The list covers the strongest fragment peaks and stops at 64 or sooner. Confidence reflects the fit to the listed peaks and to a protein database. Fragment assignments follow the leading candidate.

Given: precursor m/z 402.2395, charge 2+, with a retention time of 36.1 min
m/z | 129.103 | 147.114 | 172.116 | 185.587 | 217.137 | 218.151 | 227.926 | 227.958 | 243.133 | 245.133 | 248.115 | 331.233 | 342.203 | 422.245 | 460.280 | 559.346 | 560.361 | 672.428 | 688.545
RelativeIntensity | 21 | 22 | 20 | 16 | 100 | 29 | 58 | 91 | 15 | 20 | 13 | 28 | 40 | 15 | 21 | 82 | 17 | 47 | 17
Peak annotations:
147.11  y1 +K
218.15  y2 +A
331.23  y3 +L
460.28  y4 +E
559.35  y5 +V
672.43  y6 +L
245.13  b2 +ML
129.10  y1-H2O
217.14  a2
243.13  internal EL
342.20  internal LVE
Proposed sequence: MLVELAK
Certainty: 99%
Mods: none
Molecular formula: C36H66N8O10S
Precursor error: +2.7 ppm
Share of listed intensity explained: 63%
Bonds covered: 6 of 6

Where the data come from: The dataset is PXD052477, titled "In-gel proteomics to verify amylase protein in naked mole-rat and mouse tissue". The study's record names Mus musculus and Heterocephalus glaber. Sample conditions: extract: in-gel tryptic digest. Cleaved with trypsin. Instrument = Orbitrap Exploris 480; fragmentation = HCD.